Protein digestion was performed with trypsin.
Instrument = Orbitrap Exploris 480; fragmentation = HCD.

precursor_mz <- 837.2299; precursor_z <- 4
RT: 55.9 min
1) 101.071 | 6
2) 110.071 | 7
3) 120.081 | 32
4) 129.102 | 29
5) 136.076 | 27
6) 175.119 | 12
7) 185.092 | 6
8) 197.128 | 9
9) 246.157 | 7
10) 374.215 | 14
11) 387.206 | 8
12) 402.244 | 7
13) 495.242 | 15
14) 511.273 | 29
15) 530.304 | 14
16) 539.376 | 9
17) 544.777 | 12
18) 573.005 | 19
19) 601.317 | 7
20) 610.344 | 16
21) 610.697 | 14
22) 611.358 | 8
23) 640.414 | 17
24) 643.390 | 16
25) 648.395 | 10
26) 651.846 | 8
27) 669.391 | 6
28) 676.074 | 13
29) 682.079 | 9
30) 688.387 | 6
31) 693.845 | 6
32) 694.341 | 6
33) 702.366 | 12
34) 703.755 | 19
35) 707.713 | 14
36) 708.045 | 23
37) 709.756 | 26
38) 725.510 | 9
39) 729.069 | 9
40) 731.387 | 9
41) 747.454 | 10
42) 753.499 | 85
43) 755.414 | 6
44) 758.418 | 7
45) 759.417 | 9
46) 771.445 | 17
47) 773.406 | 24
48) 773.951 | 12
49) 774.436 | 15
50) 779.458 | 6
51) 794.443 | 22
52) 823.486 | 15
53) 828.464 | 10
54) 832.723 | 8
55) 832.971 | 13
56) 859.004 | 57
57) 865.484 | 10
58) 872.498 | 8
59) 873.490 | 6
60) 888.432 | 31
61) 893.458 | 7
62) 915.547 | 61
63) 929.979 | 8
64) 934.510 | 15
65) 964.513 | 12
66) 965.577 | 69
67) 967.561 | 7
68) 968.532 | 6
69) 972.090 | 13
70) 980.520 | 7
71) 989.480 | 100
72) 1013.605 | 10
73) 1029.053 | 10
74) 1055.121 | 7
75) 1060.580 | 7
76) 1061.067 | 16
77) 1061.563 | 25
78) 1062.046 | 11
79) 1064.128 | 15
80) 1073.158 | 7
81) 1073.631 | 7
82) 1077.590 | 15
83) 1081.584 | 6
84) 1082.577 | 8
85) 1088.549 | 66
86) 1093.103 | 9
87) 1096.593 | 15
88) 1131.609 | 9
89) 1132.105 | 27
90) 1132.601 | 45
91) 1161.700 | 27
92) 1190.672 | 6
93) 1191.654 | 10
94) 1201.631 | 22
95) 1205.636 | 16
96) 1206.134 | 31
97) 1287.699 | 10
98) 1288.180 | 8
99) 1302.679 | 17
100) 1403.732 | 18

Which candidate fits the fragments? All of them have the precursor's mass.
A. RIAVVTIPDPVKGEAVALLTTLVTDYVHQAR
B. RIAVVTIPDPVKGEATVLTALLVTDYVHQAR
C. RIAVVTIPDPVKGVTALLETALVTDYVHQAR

RIAVVTIPDPVKGEAVALLTTLVTDYVHQAR, candidate A. Matched b and y ions by option: 35 for A, 24 for B and 23 for C.

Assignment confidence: 0.99
Interpreted peaks: imm Q (101.071), imm H (110.071), imm Y (136.076), y1 (175.119), internal PV (197.128), y2 (246.157), y3 (374.215), y6++ (387.206), y8++ (495.242), y4 (511.273), y9++ (544.777), b17+++ (573.005), y10++ (601.317), y5 (610.344), b18+++ (610.697), b6 (640.414), b19+++ (648.395), y11++ (651.846), b20+++ (682.079), y12++ (702.366), y20+++ (729.069), b7 (753.499), y6 (773.406), b15++ (773.951), y22+++ (794.443), b16++ (823.486), p-H2O++++ (832.723), p-NH3++++ (832.971), b17++ (859.004), y7 (888.432), b18++ (915.547), b9 (965.577), b19++ (972.090), y8 (989.480), b20-H2O++ (1013.605), y19++ (1029.053), b21-H2O++ (1064.128), y9 (1088.549), y20++ (1093.103), b11 (1161.700), y10 (1201.631), y11 (1302.679), y12 (1403.732)